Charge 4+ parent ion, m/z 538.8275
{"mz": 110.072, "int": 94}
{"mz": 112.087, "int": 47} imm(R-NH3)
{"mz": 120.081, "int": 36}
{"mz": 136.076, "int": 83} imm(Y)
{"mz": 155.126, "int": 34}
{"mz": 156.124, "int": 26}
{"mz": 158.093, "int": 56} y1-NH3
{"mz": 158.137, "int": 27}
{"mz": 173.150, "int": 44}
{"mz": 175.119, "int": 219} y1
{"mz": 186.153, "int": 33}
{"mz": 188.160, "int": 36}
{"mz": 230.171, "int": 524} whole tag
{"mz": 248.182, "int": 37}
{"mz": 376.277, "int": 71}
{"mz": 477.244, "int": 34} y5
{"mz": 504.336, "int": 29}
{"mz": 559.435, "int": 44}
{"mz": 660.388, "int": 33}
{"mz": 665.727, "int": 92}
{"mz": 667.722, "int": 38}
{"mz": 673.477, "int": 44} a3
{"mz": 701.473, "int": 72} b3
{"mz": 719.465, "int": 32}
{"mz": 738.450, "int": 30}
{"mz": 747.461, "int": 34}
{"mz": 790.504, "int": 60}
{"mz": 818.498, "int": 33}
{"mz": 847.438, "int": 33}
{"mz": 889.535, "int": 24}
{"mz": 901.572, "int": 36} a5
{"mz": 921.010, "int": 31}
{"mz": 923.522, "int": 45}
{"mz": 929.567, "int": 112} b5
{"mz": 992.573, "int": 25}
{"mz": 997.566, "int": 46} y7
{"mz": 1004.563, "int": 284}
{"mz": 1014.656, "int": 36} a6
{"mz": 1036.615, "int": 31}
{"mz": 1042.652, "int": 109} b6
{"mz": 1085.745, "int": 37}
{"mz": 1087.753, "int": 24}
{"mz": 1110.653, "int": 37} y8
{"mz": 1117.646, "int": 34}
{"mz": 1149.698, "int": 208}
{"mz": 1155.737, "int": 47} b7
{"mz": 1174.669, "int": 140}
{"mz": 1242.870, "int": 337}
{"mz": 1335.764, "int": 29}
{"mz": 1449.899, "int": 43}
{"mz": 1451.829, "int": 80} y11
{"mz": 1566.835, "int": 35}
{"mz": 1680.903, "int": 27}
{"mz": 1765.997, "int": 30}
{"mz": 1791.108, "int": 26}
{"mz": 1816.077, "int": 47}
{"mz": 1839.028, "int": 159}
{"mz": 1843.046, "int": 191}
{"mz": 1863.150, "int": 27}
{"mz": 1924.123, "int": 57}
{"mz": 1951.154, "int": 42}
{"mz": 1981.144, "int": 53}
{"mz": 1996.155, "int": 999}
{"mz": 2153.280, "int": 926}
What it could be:
* [TMT6plex]-GGK[TMT6plex]PMIIYK[TMT6plex]GGTSR [90%]
Elemental formula: C88[13C]12H169N22[15N]3O24S; Monoisotopic mass: 2151.2807 Da; Precursor error: +0.1 ppm; Backbone bonds with an ion: 6 of 13; Protein match: Gelsolin (GSN, P06396); Protein positions: 540-553; Species: Homo sapiens; Neutral mass: 2151.281 Da; Cleavage: one end was not made by the enzyme

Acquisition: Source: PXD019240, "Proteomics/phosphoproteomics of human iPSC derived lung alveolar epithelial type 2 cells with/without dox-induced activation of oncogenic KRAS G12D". The sample material stems from Homo sapiens. Sample details: strain: iPSC line with NKX2-1 GFP and SFTPC tdTomato reporters; material: iPSC-derived alveolar epithelial type 2 cells; genotype: doxycycline-inducible KRAS G12D in AAVS1; extract: whole proteome; tmt mix: doxycycline vs vehicle. The digest was prepared with trypsin. Source instrument: Q Exactive HF-X. The software merged each recognised isotope cluster into one peak at charge 1.